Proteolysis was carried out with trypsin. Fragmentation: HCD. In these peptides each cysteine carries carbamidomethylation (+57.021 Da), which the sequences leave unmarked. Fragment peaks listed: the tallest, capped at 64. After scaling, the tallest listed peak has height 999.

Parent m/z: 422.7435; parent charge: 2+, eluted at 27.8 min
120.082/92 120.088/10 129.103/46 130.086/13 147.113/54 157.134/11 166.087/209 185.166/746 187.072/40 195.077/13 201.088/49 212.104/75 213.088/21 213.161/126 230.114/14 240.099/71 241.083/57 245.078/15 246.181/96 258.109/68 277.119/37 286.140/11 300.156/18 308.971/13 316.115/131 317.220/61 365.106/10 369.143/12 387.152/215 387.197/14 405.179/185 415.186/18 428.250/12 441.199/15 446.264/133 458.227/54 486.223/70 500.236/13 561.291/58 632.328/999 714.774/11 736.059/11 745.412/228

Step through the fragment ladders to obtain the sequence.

From precursor m/z 422.7435 and charge 2+, the neutral mass comes to 843.472 Da.

Take water plus a proton (19.018) as the start and read the y series from the C-terminus:
y1 147.113: +128.095 = K
y2 246.181: +99.068 = V
y3 317.220: +71.039 = A
y4 446.264: +129.044 = E
y5 561.291: +115.027 = D
y6 632.328: +71.037 = A
y7 745.412: +113.084 = L/I
Step from the final y ion to the whole peptide (MH+): 99.07 = V

The spectrum matches VIADEAVK, whose calculated mass is 843.470 Da. The mass differences alone cannot distinguish L from I.

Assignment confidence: 99%
Identified fragments: 147.113 -> y1 | 246.181 -> y2 | 317.220 -> y3 | 446.264 -> y4 | 561.291 -> y5 | 632.328 -> y6 | 745.412 -> y7 | 213.161 -> b2 | 129.103 -> y1-H2O | 130.086 -> y1-NH3 | 428.250 -> y4-H2O | 185.166 -> a2 | 187.072 -> int AD | 201.088 -> int EA | 245.078 -> int DE | 300.156 -> int IAD | 316.115 -> int ADE | 387.152 -> int ADEA | 415.186 -> int DEAV